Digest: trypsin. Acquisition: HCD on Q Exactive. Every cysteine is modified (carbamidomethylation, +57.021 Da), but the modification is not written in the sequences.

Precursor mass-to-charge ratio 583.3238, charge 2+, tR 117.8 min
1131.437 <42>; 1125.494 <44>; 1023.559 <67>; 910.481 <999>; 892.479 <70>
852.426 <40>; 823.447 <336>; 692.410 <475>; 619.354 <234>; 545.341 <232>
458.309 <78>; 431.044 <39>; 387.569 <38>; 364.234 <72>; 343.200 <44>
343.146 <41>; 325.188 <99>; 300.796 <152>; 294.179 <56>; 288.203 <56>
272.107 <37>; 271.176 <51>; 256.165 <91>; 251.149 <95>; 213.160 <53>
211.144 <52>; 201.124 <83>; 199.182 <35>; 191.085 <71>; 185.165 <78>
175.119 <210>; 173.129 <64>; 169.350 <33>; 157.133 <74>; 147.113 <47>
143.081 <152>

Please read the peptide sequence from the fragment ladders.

The precursor ion (m/z 583.3238, charge 2+) has a neutral mass of 1164.633 Da.

y ladder, starting at 19.018 for water plus a proton, read from the C-terminus:
y1 175.119: +156.101 = R
y2 288.203: +113.084 = L/I
y4 458.309: +170.106 = a gap (could be A + V, or G + L/I, in either order)
y5 545.341: +87.032 = S
y6 692.410: +147.069 = F
y7 823.447: +131.037 = M
y8 910.481: +87.034 = S
y9 1023.559: +113.078 = L/I
Subtracting the last y ion from MH+: 142.08 = a gap consistent with A + A

The b ladder begins at 1.007 (a proton) and is read from the N-terminus:
b2 143.081: +142.074 = a gap consistent with A + A
b3 256.165: +113.084 = L/I
b4 343.200: +87.035 = S

So far the sequence reads {142.074}LSMFS{170.106}LR, with masses in place of the unread parts. Leu and Ile weigh the same, so both are written L.

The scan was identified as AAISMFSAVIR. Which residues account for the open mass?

- AA: calculated 142.074, observed 142.074
- AV: calculated 170.106, observed 170.106
Calculated mass 1164.633 Da; observed 1164.633 Da.

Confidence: 0.99
Peak annotations: {"143.081": "b2", "173.129": "internal IS-CO", "175.119": "y1", "185.165": "internal VI-CO", "201.124": "internal IS", "213.160": "internal VI", "256.165": "b3", "271.176": "y2-NH3", "288.203": "y2", "325.188": "b4-H2O", "343.200": "b4", "458.309": "y4", "545.341": "y5", "692.410": "y6", "823.447": "y7", "892.479": "y8-H2O", "910.481": "y8", "1023.559": "y9"}